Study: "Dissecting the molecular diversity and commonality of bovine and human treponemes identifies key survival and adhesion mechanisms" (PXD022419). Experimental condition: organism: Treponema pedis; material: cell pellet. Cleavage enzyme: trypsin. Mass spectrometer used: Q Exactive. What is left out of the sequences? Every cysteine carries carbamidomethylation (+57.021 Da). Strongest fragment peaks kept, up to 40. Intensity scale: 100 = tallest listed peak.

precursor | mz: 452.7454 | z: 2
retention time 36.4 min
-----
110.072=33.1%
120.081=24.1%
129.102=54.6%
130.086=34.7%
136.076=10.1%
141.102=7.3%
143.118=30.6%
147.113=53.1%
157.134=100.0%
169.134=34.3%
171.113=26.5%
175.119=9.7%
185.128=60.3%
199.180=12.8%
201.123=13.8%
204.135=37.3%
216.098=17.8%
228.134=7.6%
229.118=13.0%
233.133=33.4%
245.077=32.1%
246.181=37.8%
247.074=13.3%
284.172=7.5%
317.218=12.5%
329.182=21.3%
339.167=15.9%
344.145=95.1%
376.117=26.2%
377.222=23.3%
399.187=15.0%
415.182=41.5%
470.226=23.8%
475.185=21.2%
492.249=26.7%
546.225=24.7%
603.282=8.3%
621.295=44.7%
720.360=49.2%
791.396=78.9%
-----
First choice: IAVEDMVK
Probability correct: 99%
Error: +3.0 ppm
Protein match: LysR family transcriptional regulator (TPE_1556, S6A434)
Location: 245-252
Observed mass: 903.476 Da
Fragment ions: 147.113 [y1+] | 246.181 [y2+] | 377.222 [y3+] | 492.249 [y4+] | 621.295 [y5+] | 720.360 [y6+] | 791.396 [y7+] | 185.128 [b2+] | 129.102 [y1-H2O+] | 130.086 [y1-NH3+] | 603.282 [y5-H2O+] | 157.134 [a2+] | 143.118 [internal AV-CO] | 171.113 [internal AV] | 201.123 [internal VE-CO] | 229.118 [internal VE] | 245.077 [internal ED] | 247.074 [internal DM] | 344.145 [internal VED] | 376.117 [internal EDM] | 415.182 [internal AVED] | 475.185 [internal VEDM]